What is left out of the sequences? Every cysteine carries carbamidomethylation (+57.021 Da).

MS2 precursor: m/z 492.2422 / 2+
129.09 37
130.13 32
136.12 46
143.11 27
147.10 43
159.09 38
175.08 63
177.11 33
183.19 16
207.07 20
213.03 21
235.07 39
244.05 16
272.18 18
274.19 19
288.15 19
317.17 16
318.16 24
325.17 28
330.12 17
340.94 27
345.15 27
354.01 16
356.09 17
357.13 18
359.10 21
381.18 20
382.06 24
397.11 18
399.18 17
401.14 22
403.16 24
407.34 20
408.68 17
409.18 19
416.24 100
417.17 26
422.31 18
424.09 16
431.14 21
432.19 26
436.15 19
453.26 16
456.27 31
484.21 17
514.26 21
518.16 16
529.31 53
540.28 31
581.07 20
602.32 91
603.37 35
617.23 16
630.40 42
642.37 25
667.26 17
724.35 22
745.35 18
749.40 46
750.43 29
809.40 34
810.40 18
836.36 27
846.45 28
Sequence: M[+15.9949]SFWGLAR
Estimated confidence: very strong
Formula: C45H66N12O11S | Explained intensity: 36% | Backbone bonds with an ion: 6 of 7 | Organism: Trichodesmium erythraeum | Order not fixed by the main ion series: L6-A7
Ion assignments: immonium W 159.09 | y1 175.08 | a2 207.07 | b2 235.07 | y3 359.10 | b3 382.06 | y4-NH3 399.18 | y4 416.24 | y4 isotope 417.17 | y5 602.32 | y5 isotope 603.37 | y6 749.40 | y6 isotope 750.43 | b7 809.40 | b7 isotope 810.40 | y7 836.36

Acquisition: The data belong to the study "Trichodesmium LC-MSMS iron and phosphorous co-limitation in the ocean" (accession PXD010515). Source organism: Trichodesmium erythraeum IMS101. Experimental condition: strain: IMS101. Protease used: trypsin. What were the spectra measured on? Orbitrap Fusion. Expect fragment mass errors of up to 0.5 m/z.